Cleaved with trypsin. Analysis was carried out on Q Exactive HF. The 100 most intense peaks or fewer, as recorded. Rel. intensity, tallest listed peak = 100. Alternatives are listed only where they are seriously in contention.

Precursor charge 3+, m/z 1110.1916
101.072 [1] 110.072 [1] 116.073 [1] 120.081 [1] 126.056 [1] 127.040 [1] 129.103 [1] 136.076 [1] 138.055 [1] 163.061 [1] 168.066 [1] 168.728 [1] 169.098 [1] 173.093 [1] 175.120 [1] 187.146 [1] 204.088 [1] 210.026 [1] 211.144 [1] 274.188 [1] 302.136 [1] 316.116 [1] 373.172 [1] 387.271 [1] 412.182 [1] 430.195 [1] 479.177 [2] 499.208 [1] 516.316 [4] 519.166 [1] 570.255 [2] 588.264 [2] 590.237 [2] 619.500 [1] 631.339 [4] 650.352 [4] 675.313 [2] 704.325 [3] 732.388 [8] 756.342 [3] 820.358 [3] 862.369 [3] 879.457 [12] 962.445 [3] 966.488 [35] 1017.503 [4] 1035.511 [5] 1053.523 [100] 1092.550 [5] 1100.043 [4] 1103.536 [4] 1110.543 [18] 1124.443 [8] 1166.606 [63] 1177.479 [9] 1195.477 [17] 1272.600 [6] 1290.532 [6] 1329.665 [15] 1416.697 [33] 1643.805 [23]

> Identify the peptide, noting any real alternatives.
* TAEAGSAEYDEALVTLGSM(ox)SYISSFTDEIVR | 99%

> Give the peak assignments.
175.120 = y1+ | 274.188 = y2+ | 387.271 = y3+ | 516.316 = y4+ | 631.339 = y5+ | 732.388 = y6+ | 879.457 = y7+ | 966.488 = y8+ | 1053.523 = y9+ | 1166.606 = y10+ | 1329.665 = y11+ | 1416.697 = y12+ | 173.093 = b2+ | 302.136 = b3+ | 373.172 = b4+ | 430.195 = b5+ | 588.264 = b7+ | 1124.443 = b11+ | 1195.477 = b12+ | 1035.511 = y9-H2O+ | 412.182 = b5-H2O+ | 570.255 = b7-H2O+ | 862.369 = b9-H2O+ | 1177.479 = b12-H2O+ | 316.116 = int. DEA | 479.177 = int. AEYD | 120.081 = imm F | 136.076 = imm Y